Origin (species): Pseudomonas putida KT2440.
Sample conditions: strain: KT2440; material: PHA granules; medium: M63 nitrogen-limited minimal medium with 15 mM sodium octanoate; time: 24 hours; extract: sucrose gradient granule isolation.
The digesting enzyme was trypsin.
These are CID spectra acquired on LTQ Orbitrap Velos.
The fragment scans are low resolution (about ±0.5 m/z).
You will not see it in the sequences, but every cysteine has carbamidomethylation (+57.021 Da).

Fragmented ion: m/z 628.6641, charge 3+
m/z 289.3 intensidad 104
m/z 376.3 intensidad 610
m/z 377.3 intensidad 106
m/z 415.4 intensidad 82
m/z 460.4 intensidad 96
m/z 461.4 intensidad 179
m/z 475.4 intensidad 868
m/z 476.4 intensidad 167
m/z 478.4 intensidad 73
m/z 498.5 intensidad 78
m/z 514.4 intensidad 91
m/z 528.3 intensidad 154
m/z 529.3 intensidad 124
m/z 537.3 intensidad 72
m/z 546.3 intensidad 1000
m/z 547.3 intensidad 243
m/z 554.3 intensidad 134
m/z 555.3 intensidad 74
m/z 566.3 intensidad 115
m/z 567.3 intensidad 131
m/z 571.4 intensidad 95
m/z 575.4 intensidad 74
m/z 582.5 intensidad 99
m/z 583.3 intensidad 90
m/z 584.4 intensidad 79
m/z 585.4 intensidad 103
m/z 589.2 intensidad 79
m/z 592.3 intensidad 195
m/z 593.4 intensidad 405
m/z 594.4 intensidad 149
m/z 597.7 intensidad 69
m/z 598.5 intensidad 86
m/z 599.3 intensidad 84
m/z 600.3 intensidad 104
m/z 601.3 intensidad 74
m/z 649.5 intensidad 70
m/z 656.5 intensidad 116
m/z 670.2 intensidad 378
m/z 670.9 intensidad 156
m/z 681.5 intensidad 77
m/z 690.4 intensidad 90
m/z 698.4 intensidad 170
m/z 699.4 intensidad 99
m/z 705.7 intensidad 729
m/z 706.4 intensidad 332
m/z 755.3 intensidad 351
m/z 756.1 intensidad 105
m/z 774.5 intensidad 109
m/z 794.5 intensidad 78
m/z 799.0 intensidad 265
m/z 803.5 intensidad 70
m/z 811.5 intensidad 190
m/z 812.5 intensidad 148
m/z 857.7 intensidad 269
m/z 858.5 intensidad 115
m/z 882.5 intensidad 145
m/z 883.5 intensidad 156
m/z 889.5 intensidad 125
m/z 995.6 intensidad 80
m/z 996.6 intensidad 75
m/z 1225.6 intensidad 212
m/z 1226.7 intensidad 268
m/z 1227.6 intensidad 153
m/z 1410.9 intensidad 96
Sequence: GLNGADAVLALDDIAVSNR, probability 0.99
Mods: none
Molecular formula: C79H134N24O29
Theoretical neutral mass: 1882.9749 Da
Matched intensity: 56%
Backbone bonds with an ion: 12 of 18
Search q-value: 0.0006
Observed mass: 1882.970 Da
Assignments: y2 at 289.3, y3 at 376.3, y4 at 475.4, y5 at 546.3, y7 at 774.5, y8 at 889.5, y10 2+ at 537.3, y17 2+ at 857.7, b6 at 528.3, b8 at 698.4, b9 at 811.5, b10 at 882.5, b11 at 995.6, b11 2+ at 498.5, b13 at 1225.6, b14 2+ at 670.2, b15 2+ at 705.7, b16 2+ at 755.3, b8-NH3 at 681.5, b9-NH3 at 794.5, y3 M+1 at 377.3, y4 M+1 at 476.4, y5 M+1 at 547.3, b8 M+1 at 699.4